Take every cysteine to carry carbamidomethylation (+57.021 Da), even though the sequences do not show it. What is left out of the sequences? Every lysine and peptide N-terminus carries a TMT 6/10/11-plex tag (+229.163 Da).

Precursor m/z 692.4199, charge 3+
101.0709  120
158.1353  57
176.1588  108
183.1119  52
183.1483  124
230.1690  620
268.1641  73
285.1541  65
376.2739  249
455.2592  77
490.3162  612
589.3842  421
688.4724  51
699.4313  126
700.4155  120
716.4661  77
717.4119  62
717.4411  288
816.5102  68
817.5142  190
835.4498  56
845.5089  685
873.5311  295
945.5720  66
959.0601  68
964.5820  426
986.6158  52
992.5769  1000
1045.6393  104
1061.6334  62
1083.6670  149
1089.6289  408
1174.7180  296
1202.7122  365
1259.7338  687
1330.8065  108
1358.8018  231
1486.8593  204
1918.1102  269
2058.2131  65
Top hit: EKEFPIGVQVNK - 99%
PTMs: only the fixed ones
Monoisotopic mass: 2074.2395 Da
Species: Nematostella vectensis
Order not fixed by the main ion series: E1-K2
Ion assignments: 101.0709 [immonium Q], 230.1690 [cleaved tag], 268.1641 [int(PIG)], 285.1541 [int(GVQ)], 376.2739 [y1], 490.3162 [y2], 589.3842 [y3], 688.4724 [a2], 699.4313 [y4-H2O], 700.4155 [y4-NH3], 716.4661 [b2], 717.4411 [y4], 816.5102 [y5], 817.5142 [a3], 845.5089 [b3], 873.5311 [y6], 964.5820 [a4], 986.6158 [y7], 992.5769 [b4], 1061.6334 [a5], 1083.6670 [y8], 1089.6289 [b5], 1174.7180 [a6], 1202.7122 [b6], 1259.7338 [b7], 1330.8065 [a8], 1358.8018 [b8], 1486.8593 [b9]

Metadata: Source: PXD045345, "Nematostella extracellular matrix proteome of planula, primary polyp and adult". Organism: Nematostella vectensis. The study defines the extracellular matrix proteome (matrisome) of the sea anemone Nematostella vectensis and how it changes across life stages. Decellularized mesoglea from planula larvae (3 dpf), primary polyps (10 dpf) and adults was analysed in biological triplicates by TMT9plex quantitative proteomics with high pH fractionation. Conditions of this sample: material: decellularized mesoglea (extracellular matrix). The digesting enzyme was trypsin. The spectra were recorded on Q Exactive.